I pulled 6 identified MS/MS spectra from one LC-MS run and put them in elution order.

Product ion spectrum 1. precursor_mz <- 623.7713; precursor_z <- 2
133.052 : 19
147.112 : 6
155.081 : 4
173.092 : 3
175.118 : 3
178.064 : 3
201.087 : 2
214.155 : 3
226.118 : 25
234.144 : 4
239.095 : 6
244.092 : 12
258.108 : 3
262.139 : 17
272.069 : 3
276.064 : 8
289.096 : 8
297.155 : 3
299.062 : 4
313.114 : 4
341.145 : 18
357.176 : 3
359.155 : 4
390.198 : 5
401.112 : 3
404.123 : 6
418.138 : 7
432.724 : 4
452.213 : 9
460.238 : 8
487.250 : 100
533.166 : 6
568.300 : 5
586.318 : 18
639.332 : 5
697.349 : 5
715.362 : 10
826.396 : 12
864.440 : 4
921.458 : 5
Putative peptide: GADC[Carbamidomethyl]QEVPQDK
Est. probability: 0.99
Mods: carbamidomethylation on C4; Formula: C49H79N15O21S; Mass error: -1.2 ppm; Bond coverage: 8 of 10; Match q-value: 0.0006; Residues whose order the peaks leave open: G1-D3
Peak annotations: {"147.112": "y1", "226.118": "int(PQ)", "244.092": "b3", "258.108": "int(QE)", "262.139": "y2", "276.064": "int(DC[Carbamidomethyl])", "289.096": "int(C[Carbamidomethyl]Q)", "341.145": "int(PQD)", "357.176": "int(QEV)", "390.198": "y3", "404.123": "b4", "418.138": "int(C[Carbamidomethyl]QE)", "487.250": "y4", "533.166": "int(DC[Carbamidomethyl]QE)", "586.318": "y5", "697.349": "y6-H2O", "715.362": "y6", "826.396": "y7-NH3"}

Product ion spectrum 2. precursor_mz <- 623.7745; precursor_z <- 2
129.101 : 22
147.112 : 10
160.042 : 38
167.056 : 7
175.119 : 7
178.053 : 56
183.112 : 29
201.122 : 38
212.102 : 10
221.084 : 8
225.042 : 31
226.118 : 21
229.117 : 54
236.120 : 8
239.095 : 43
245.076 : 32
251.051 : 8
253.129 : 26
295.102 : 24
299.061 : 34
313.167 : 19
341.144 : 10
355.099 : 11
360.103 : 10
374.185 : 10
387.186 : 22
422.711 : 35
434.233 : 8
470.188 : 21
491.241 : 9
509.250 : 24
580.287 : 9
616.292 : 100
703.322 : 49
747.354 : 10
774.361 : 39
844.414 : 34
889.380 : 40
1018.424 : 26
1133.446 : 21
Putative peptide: LDEDASPNEEK
Est. probability: 0.99
Mods: none; Formula: C50H79N13O24; Mass error: -1.3 ppm; Bond coverage: 7 of 10; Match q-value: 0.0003; Residues whose order the peaks leave open: P7-E10
Peak annotations: {"129.101": "y1-H2O", "147.112": "y1", "201.122": "a2", "229.117": "b2", "341.144": "int(PNE)", "360.103": "int(DED)", "387.186": "y3-H2O", "470.188": "int(PNEE)", "616.292": "y5", "703.322": "y6", "774.361": "y7", "889.380": "y8", "1018.424": "y9", "1133.446": "y10"}

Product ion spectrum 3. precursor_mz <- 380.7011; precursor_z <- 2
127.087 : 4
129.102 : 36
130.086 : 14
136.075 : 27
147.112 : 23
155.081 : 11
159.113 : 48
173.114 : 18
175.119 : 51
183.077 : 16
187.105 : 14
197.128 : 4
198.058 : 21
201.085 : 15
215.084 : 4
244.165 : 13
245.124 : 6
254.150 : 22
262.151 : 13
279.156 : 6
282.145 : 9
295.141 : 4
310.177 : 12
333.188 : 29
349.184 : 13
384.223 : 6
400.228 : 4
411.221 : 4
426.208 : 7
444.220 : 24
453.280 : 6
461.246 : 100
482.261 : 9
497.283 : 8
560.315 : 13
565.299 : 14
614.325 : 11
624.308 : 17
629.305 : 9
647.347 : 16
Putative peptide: [Acetyl]-ASVQASR
Est. probability: 0.99
Mods: acetylation on the N-terminus; Formula: C30H53N11O12; Mass error: +0.2 ppm; Bond coverage: 6 of 6; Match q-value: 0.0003; Residues whose order the peaks leave open: none
Peak annotations: {"175.119": "y1", "183.077": "b2-H2O", "201.085": "b2", "245.124": "y2-NH3", "262.151": "y2", "282.145": "b3-H2O", "333.188": "y3", "444.220": "y4-NH3", "461.246": "y4", "560.315": "y5", "647.347": "y6"}

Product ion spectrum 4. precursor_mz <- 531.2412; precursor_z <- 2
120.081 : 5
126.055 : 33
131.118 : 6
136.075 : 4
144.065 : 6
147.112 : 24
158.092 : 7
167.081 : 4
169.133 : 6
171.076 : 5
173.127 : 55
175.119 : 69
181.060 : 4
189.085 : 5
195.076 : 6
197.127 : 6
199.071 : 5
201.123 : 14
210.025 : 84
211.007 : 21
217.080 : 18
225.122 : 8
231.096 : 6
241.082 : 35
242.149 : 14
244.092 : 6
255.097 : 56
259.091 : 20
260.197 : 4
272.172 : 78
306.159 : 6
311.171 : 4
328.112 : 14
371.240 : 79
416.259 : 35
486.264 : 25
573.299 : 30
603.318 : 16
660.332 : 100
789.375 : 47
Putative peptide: [Acetyl]-TEESSDVPR
Est. probability: 0.99
Mods: acetylation on the N-terminus; Formula: C42H68N12O20; Mass error: +0.5 ppm; Bond coverage: 8 of 8; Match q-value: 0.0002; Residues whose order the peaks leave open: none
Peak annotations: {"144.065": "b1", "158.092": "y1-NH3", "169.133": "int(VP-CO)", "175.119": "y1", "189.085": "int(ES-CO)", "197.127": "int(VP)", "199.071": "int(ES-H2O)", "217.080": "int(ES)", "231.096": "int(EE-CO)", "241.082": "int(EE-H2O)", "255.097": "b2-H2O", "259.091": "int(EE)", "272.172": "y2", "371.240": "y3", "486.264": "y4", "573.299": "y5", "660.332": "y6", "789.375": "y7"}

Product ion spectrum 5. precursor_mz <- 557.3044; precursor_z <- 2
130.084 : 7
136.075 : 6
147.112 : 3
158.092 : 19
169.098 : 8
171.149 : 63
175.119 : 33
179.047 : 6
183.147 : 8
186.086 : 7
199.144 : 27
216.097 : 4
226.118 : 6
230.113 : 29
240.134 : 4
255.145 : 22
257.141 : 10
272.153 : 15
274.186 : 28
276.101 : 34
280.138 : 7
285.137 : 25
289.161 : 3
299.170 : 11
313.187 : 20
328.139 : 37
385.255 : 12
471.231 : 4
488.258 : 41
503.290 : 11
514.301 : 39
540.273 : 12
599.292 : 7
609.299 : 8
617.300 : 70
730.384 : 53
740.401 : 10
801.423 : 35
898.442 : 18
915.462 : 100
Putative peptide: VVNALEAQNR
Est. probability: 0.99
Mods: none; Formula: C46H80N16O16; Mass error: +0.4 ppm; Bond coverage: 7 of 9; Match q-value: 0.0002; Residues whose order the peaks leave open: A7-Q8
Peak annotations: {"158.092": "y1-NH3", "171.149": "a2", "175.119": "y1", "186.086": "int(NA)", "199.144": "b2", "289.161": "y2", "299.170": "int(NAL)", "313.187": "b3", "471.231": "y4-NH3", "488.258": "y4", "599.292": "y5-H2O", "617.300": "y5", "730.384": "y6", "801.423": "y7", "898.442": "y8-NH3", "915.462": "y8"}

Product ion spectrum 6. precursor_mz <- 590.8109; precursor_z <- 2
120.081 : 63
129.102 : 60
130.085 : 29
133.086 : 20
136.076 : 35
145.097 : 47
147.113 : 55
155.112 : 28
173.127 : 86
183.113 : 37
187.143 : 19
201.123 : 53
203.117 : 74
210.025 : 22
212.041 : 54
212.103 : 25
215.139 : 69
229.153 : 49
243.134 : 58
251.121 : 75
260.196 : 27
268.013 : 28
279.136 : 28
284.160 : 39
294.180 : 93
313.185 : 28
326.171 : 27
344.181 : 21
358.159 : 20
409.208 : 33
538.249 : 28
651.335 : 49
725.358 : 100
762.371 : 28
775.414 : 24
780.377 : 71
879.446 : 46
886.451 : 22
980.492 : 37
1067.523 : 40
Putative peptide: ISTVELEDFK
Est. probability: 0.99
Mods: none; Formula: C53H85N11O19; Mass error: +4.2 ppm; Bond coverage: 9 of 9; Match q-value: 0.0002; Residues whose order the peaks leave open: none
Peak annotations: {"120.081": "imm F", "129.102": "y1-H2O", "130.085": "y1-NH3", "147.113": "y1", "173.127": "a2", "183.113": "b2-H2O", "201.123": "b2", "215.139": "int(EL-CO)", "243.134": "int(EL)", "284.160": "b3-H2O", "294.180": "y2", "326.171": "y5 2+", "358.159": "int(LED)", "409.208": "y3", "538.249": "y4", "651.335": "y5", "762.371": "y6-H2O", "780.377": "y6", "879.446": "y7", "980.492": "y8", "1067.523": "y9"}

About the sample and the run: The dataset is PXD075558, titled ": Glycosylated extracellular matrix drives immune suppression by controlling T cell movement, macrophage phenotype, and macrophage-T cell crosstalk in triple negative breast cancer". The sample material stems from Homo sapiens. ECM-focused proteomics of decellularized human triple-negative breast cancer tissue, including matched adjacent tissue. The protease here was trypsin. Measured on Q Exactive.